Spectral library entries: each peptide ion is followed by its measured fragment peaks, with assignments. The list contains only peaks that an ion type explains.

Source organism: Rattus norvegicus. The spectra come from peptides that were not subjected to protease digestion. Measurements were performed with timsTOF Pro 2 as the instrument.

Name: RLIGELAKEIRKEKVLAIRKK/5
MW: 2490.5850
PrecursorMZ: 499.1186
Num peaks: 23
383.274 4 b3
431.293 5 y3
440.287 10 b4
478.350 3 y8++
541.336 13 a5
544.381 5 y4
569.329 46 b5
580.379 11 y14+++
588.688 8 b15+++
598.381 9 y5-NH3
615.421 16 y5
641.758 4 y16+++
642.086 7 y16+++ iso1
682.419 8 b6
711.475 4 y6-NH3
728.506 18 y6
753.450 7 b7
870.058 4 y14++
938.610 4 y8-NH3
1592.981 7 y13-H2O
1611.032 27 y13
1810.163 23 y15
2491.569 100 parent
Estimated probability: 0.99

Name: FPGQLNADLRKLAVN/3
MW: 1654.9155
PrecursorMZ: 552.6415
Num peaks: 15
510.261 9 internal-PGQLN
620.841 4 b11++
712.907 4 b13++
762.436 4 b14++
796.500 8 y7-NH3
813.523 28 y7
843.391 8 b8
911.527 4 y8-NH3
981.569 5 y9-H2O
999.587 9 y9
1113.635 12 y10
1411.786 73 y13
1491.830 10 y14-NH3
1508.838 100 y14
1655.891 43 parent
Estimated probability: 0.99

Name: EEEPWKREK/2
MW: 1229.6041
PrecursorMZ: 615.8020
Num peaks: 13
388.129 1 b3
432.248 1 y3
486.748 5 y7++
542.744 2 b8++
551.280 2 y8++
560.346 2 y4
746.428 2 y5
826.441 2 y6-NH3
843.475 18 y6
954.502 4 y7-H2O
972.520 2 y7
1101.530 1 y8
1230.598 100 parent
Estimated probability: 0.99

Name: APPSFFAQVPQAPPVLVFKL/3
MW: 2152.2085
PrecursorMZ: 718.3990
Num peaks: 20
297.151 3 internal-PQA
353.179 2 b4
482.230 2 b5-H2O
500.242 2 b5
506.325 7 y4
619.405 3 y5
647.311 15 b6
653.396 8 internal-PPVLVF
678.312 4 internal-PSFFAQ
815.532 7 y7
846.400 38 b8
912.582 83 y8
917.475 3 a9
927.450 4 b9-H2O
945.474 59 b9
983.615 16 y9
1170.573 12 b11
1191.711 10 y11-NH3
1208.727 100 y11
1241.620 22 b12
Estimated probability: 0.99